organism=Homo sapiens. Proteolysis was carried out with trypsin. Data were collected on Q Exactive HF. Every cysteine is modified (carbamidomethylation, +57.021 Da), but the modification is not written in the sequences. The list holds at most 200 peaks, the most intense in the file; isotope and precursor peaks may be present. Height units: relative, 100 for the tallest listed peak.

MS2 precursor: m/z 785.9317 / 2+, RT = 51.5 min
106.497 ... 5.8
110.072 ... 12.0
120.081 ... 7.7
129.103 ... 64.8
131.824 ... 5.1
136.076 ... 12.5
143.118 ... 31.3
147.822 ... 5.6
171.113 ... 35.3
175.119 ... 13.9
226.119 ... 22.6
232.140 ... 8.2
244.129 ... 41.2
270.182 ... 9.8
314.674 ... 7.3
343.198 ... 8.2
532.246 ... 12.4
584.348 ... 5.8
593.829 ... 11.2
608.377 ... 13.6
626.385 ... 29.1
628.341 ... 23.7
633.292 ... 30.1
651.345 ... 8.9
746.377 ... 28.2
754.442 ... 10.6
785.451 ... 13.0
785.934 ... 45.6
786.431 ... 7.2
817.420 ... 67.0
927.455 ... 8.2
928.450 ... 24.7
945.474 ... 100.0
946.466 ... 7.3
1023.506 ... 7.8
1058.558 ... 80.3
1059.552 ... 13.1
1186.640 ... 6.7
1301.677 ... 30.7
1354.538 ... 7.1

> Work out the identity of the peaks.
y1 at 175.119, y2 at 232.140, y5 at 532.246, y6 at 633.292, y7 at 746.377, y8 at 817.420, y9 at 945.474, y10 at 1058.558, y11 at 1186.640, y11++ at 593.829, y12 at 1301.677, y12++ at 651.345, b2 at 171.113, b3 at 270.182, b6 at 626.385, b7 at 754.442, y9-H2O at 927.455, y9-NH3 at 928.450, b6-H2O at 608.377, a2 at 143.118, prec++ at 785.934, internal-DK at 244.129, internal-VDK at 343.198, prec++ 13C at 786.431, y10 13C at 1059.552

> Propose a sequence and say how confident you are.
GLVDKLQALTGNEGR (confidence 99%)

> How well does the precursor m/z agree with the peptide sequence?
theoretical_mz=785.9310; error=+0.9 ppm.

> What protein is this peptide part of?
Anamorsin (CIAPIN1, Q6FI81), residues 27 to 41.

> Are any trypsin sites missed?
1; cleavage was missed after K5.

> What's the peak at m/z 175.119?
m/z 175.119, ion y1, the last residue (R), charge 1+.